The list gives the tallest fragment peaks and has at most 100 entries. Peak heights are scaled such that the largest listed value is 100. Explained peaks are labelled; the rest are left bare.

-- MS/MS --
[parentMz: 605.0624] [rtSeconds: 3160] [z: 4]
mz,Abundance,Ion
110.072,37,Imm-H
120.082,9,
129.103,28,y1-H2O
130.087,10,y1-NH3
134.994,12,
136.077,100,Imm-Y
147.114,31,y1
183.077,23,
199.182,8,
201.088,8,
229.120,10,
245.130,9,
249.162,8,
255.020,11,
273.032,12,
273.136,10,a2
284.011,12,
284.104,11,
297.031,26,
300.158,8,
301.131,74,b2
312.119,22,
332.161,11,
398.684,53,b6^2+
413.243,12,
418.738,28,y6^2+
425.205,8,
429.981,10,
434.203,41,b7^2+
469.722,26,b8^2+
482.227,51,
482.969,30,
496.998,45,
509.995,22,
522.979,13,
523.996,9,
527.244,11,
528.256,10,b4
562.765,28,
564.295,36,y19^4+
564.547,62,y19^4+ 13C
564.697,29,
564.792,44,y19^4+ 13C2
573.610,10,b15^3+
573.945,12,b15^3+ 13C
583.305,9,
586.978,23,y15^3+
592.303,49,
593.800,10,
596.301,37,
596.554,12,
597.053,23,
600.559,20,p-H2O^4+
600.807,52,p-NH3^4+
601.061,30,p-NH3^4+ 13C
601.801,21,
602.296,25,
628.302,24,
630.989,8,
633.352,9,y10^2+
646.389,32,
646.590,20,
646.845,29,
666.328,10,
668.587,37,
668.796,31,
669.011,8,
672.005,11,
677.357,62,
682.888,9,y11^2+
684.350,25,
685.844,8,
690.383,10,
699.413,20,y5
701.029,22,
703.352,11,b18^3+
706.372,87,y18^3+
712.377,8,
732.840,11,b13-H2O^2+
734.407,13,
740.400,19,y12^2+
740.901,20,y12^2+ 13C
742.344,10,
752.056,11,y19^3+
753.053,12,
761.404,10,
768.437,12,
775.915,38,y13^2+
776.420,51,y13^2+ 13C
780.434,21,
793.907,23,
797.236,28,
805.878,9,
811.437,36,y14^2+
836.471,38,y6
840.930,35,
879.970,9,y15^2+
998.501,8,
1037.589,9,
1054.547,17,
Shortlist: {"YHNLMHAADVTQTVHYLLYK": "99%"}
Modifications: none
Monoisotopic mass: 2416.1998 Da
Precursor error: +8.6 ppm
Intensity explained: 48%
Bonds covered: 13 of 19
From protein: Dual specificity calcium/calmodulin-dependent 3',5'-cyclic nucleotide phosphodiesterase 1C (PDE1C, Q14123)
Location: 227-246
Organism: Homo sapiens
Measured neutral mass: 2416.220 Da
Order not fixed by the main ion series: N3-L4, T11-V14, Y16-L18

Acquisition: The sample was sourced from Homo sapiens. The method of fragmentation was HCD.